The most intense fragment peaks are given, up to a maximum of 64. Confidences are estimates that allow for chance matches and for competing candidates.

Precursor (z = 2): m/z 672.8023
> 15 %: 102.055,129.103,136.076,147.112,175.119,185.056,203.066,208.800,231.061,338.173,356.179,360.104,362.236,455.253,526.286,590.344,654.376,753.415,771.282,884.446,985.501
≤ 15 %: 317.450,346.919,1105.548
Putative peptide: DDETMYVESKK 0.99
Modifications: none
Chemical formula: C56H89N13O23S
Calculated monoisotopic mass: 1343.5915 Da
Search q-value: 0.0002
Protein: Actin-related protein 2/3 complex subunit 2 (ARPC2, O15144)
Protein positions: 148-158
Neutral mass: 1343.590 Da
Residues the ladder does not order: V7-E8, S9-K10
Identified fragments: {"imm E": 102.055, "y(1)-H2O": 129.103, "imm Y": 136.076, "y(1)": 147.112, "a(2)": 203.066, "b(2)": 231.061, "b(3)": 360.104, "y(3)": 362.236, "y(5)": 590.344, "y(6)": 753.415, "y(7)": 884.446, "y(8)": 985.501}

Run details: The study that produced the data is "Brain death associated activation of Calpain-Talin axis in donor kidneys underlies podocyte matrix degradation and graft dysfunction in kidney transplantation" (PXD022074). Origin (species): Homo sapiens. Recorded for this sample: run type: fraction series; material: kidney cortex biopsy, pooled; fraction: gel slice 17. Proteolysis was carried out with trypsin. Acquisition instrument: Q Exactive HF.